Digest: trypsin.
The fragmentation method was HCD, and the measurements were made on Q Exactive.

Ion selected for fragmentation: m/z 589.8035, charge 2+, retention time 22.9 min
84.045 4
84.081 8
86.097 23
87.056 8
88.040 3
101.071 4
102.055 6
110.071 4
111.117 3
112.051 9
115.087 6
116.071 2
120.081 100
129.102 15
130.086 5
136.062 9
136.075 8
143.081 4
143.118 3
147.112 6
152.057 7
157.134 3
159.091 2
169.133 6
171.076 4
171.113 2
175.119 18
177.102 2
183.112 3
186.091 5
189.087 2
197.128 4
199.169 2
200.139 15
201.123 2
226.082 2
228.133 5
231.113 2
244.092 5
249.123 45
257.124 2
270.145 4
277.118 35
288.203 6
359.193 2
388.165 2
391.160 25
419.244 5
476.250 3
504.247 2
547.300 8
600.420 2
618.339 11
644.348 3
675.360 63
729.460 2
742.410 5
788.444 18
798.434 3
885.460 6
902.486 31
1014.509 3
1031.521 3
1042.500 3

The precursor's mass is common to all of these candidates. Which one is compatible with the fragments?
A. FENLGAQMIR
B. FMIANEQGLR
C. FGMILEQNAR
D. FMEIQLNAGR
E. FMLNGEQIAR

A

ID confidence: near certain, 99%
What each peak is: 175.119: y1, 288.203: y2, 419.244: y3, 547.300: y4, 618.339: y5, 675.360: y6, 788.444: y7, 902.486: y8, 1031.521: y9, 277.118: b2, 391.160: b3, 504.247: b4, 885.460: y8-NH3, 1014.509: y9-NH3, 249.123: a2, 476.250: a4, 143.118: int(LG-CO), 171.113: int(LG), 200.139: int(NL-CO), 226.082: int(EN-H2O), 228.133: int(NL), 244.092: int(EN), 257.124: int(GAQ), 388.165: int(GAQM), 84.045: imm. E-H2O, 86.097: imm. L/I, 87.056: imm. N, 101.071: imm. Q, 102.055: imm. E, 120.081: imm. F